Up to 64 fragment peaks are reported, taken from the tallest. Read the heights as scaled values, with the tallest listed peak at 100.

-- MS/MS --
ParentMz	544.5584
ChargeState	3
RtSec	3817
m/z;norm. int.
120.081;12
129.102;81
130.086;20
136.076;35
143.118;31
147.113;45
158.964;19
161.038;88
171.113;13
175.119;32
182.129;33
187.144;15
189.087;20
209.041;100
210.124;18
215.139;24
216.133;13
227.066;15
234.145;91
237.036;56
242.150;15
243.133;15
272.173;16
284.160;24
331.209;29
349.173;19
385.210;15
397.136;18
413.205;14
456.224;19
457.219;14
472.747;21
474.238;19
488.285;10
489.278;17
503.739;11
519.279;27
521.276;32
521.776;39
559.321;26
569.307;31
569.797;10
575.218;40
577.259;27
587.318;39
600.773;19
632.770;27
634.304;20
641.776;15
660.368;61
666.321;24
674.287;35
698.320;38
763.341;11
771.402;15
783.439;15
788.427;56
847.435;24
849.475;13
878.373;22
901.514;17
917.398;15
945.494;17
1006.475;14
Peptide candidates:
* SC(mmts)LEM(ox)KDEDGLDSK: 99%
Modified residues: methylthio (MMTS) blocking on C2 and oxidation on M5
Precursor mass error: +0.6 ppm
Cleavages seen: 11 of 13
Cleavage: one end was not made by the enzyme
Stretches of unproven order: S1-C2, G10-L11
Peak labels:
y1-18: 129.102
y1-17: 130.086
y1: 147.113
a2: 209.041
y2-18: 216.133
y2: 234.145
b2: 237.036
y3: 349.173
y9^2+: 503.739
y5: 519.279
y10^2+: 577.259
y11-18^2+: 632.770
y6: 634.304
y11^2+: 641.776
y12-64^2+: 666.321
y12^2+: 698.320
y7: 763.341
y8: 878.373
y9: 1006.475

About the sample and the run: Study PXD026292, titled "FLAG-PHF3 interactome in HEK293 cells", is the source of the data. Species: Homo sapiens. The sample: strain: HEK293T; material: cells (anti-FLAG immunoprecipitate); time: 48 h after transfection. Proteins were subjected to digestion with trypsin. How were the spectra acquired? On Q Exactive, using HCD.